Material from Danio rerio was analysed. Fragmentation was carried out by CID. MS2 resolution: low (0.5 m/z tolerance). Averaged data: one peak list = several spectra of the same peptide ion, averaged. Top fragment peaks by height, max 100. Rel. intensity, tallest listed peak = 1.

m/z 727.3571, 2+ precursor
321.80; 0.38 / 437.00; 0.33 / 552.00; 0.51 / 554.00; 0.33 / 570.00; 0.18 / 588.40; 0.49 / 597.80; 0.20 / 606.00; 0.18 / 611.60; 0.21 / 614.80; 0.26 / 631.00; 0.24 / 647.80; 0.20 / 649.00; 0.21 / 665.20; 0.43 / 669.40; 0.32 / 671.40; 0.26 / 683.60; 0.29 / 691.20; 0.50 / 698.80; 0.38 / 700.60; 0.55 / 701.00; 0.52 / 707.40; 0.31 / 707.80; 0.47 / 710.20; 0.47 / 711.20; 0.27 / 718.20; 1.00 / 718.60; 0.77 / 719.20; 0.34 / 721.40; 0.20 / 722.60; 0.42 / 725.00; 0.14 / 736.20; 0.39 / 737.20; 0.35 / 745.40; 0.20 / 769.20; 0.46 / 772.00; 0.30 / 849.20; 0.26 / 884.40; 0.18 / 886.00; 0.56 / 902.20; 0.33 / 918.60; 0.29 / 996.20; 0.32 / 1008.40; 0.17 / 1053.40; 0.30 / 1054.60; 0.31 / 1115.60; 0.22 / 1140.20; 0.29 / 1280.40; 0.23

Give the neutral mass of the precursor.
M = (m/z − 1.00728) × 2 = 1452.700 Da.

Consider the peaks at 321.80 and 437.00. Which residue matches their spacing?
The gap amounts to 115.20; the matching residue is aspartate (D) at residue mass 115.03.

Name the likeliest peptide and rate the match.
AAGNSGFIAIDDFR (almost certain)

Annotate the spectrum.
321.80,y2
437.00,y3
552.00,y4
665.20,y5
718.60,p-18(2+)
736.20,y6
849.20,y7
884.40,b10-18
902.20,b10
996.20,y8
1053.40,y9
1140.20,y10

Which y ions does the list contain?
y2, y3, y4, y5, y6, y7, y8, y9 and y10.

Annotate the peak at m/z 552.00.
The peak at m/z 552.00 is assigned to y4, which represents the last 4 residues (DDFR), charge 1+.

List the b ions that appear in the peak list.
b10.